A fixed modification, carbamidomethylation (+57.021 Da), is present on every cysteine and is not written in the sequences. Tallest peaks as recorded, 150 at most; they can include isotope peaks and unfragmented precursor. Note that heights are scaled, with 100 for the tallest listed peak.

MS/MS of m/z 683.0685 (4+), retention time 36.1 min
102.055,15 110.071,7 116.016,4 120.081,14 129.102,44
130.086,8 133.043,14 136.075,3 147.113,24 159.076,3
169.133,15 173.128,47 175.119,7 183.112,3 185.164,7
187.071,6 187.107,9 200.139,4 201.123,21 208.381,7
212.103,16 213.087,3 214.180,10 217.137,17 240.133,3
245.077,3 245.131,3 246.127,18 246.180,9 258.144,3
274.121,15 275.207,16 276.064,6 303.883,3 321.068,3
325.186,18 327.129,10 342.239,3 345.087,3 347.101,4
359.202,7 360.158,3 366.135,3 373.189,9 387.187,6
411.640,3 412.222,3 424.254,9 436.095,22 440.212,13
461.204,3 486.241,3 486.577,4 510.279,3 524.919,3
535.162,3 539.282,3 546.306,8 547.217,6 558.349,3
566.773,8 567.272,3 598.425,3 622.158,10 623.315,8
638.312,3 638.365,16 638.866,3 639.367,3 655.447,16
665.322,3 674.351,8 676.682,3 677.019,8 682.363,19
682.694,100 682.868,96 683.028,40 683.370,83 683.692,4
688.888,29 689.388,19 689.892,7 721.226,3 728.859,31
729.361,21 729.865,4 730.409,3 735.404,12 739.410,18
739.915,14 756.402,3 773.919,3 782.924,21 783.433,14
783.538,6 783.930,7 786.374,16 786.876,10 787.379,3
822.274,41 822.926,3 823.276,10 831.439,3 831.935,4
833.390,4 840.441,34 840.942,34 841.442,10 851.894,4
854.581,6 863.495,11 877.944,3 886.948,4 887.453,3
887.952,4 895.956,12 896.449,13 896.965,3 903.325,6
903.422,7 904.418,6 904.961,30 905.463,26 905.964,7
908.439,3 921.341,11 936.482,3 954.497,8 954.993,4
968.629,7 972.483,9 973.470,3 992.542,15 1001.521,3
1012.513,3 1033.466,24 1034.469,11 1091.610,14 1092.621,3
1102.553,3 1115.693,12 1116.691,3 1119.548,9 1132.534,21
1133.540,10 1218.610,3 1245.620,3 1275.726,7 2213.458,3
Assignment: SLGECCDVEDSTTCFNAKGPLLKK (almost certain, 99%)
Theoretical neutral mass: 2728.2506 Da
Source protein: Vitamin D-binding protein (GC, P02774)
Organism: Homo sapiens
Observed mass: 2728.245 Da
Order not fixed by the main ion series: S1-L2, C6-D7, P20-L22
Matched peaks: 102.055: E immonium | 120.081: F immonium | 129.102: y1-H2O | 130.086: y1-NH3 | 133.043: C(cam) immonium | 147.113: y1 | 159.076: internal GE-CO | 173.128: a2 | 183.112: b2-H2O | 187.071: internal GE | 200.139: internal AK | 201.123: b2 | 240.133: b3-H2O | 245.077: internal ED | 258.144: b3 | 275.207: y2 | 276.064: internal CD | 321.068: internal CC | 347.101: internal GEC | 387.187: b4 | 436.095: internal CCD | 535.162: internal CCDV | 547.217: b5 | 558.349: y10++ | 598.425: y5 | 638.365: y11++ | 638.866: y11++ iso1 | 639.367: y11++ iso2 | 655.447: y6 | 688.888: y12++ | 689.388: y12++ iso1 | 689.892: y12++ iso2 | 730.409: y13-H2O++ | 739.410: y13++ | 739.915: y13++ iso1 | 773.919: y14-H2O++ | 782.924: y14++ | 783.433: y14++ iso1 | 783.538: y7 | 783.930: y14++ iso2 | 822.274: b7 | 823.276: b7 iso1 | 831.439: y15-H2O++ | 831.935: y15-H2O++ iso1 | 840.441: y15++ | 840.942: y15++ iso1 | 841.442: y15++ iso2 | 854.581: y8 | 895.956: y16-H2O++ | 896.449: y16-H2O++ iso1 | 903.325: b8-H2O | 904.961: y16++ | 905.463: y16++ iso1 | 905.964: y16++ iso2 | 921.341: b8 | 954.497: y17++ | 954.993: y17++ iso1 | 968.629: y9 | 1115.693: y10 | 1116.691: y10 iso1 | 1275.726: y11

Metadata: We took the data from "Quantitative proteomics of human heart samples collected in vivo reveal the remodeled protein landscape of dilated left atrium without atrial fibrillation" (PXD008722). The sample under study is from Homo sapiens. Conditions of this sample: material: right atrium biopsy; clinical group: mitral valve regurgitation; fraction: 9. Cleaved with trypsin. Instrument = Q Exactive; fragmentation = HCD.